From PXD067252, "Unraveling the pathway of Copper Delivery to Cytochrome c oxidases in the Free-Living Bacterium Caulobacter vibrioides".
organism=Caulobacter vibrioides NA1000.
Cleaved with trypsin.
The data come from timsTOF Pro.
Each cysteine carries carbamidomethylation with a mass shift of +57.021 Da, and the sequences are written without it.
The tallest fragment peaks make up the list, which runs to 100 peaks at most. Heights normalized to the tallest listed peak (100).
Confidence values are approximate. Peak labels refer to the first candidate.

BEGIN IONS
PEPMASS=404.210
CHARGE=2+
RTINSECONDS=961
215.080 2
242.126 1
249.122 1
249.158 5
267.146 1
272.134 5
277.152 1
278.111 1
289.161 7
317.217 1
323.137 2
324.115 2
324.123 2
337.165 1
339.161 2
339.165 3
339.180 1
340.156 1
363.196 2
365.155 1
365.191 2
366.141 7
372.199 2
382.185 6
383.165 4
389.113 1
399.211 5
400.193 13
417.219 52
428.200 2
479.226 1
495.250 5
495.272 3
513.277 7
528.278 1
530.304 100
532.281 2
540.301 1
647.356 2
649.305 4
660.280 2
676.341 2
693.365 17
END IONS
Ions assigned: int(YL-28) at 249.158, y2-17 at 272.134, int(YL) at 277.152, b3 at 278.111, y2 at 289.161, y3-18 at 399.211, y3-17 at 400.193, y3 at 417.219, y4-17 at 513.277, y4 at 530.304, y5-17 at 676.341, y5 at 693.365
Best candidate: GGYLQNR
Certainty: 0.99
Competing matches: n/a
Molecular formula: C34H54N12O11
Calculated mass: 806.4035 Da
Intensity explained: 76%
Bond coverage: 4 of 6
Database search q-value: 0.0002
Protein: Phosphate-binding protein (CCNA_01583, A0A0H3C9T4)
Residues: 312-318
Taxon: Caulobacter vibrioides
Neutral mass: 806.405 Da
Residues the ladder does not order: N6-R7